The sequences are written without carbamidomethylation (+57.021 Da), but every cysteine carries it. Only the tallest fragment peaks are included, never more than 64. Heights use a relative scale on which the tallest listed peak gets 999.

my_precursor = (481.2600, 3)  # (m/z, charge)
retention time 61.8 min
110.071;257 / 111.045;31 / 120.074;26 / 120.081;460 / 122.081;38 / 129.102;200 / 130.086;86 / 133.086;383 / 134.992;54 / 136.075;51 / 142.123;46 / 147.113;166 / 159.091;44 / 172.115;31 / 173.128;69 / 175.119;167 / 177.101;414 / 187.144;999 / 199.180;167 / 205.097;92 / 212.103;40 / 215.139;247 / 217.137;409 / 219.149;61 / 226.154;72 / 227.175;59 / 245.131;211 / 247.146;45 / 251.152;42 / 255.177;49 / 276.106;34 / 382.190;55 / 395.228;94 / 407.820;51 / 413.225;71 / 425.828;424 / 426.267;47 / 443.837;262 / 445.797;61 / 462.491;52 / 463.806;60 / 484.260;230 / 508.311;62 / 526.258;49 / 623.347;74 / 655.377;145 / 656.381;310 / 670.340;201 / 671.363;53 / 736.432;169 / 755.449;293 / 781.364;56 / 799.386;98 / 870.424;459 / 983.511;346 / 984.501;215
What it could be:
#1 TIMLIAEWATHR, probability 99%
Molecular formula: C65H104N18O17S
Calculated monoisotopic mass: 1440.7548 Da
Explained intensity: 35%
Cleavages seen: 8 of 11
Protein's organism: Homo sapiens
Measured neutral mass: 1440.758 Da
Order not fixed by the main ion series: T1-I2, M3-L4, T10-H11
Peaks accounted for: 110.071 = immonium H | 159.091 = immonium W | 175.119 = y1 | 187.144 = a2 | 215.139 = b2 | 413.225 = y3 | 484.260 = y4 | 670.340 = y5 | 781.364 = y6-H2O | 799.386 = y6 | 870.424 = y7 | 983.511 = y8

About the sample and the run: Sample origin: Homo sapiens. Peptide fragmentation: HCD.